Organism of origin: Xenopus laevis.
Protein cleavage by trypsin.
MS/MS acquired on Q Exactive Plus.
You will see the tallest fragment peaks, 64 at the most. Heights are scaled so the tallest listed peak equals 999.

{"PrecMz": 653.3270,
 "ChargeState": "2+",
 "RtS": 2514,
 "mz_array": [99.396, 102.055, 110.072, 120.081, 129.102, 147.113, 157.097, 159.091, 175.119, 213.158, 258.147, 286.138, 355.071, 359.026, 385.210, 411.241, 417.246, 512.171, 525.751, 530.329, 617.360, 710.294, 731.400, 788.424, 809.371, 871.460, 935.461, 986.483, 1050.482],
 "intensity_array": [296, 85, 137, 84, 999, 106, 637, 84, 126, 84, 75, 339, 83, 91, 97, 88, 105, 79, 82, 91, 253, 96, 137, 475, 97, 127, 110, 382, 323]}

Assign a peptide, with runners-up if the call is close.
1) GVVDM[Oxidation]GNSLIER: confident, 99%

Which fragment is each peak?
y1 175.119
y3 417.246
y4 530.329
y5 617.360
y6 731.400
y7 788.424
y8 935.461
y9 1050.482
y9²⁺ 525.751
b2 157.097
y8-CH4SO 871.460
y9-CH4SO 986.483
a2 129.102
E immonium 102.055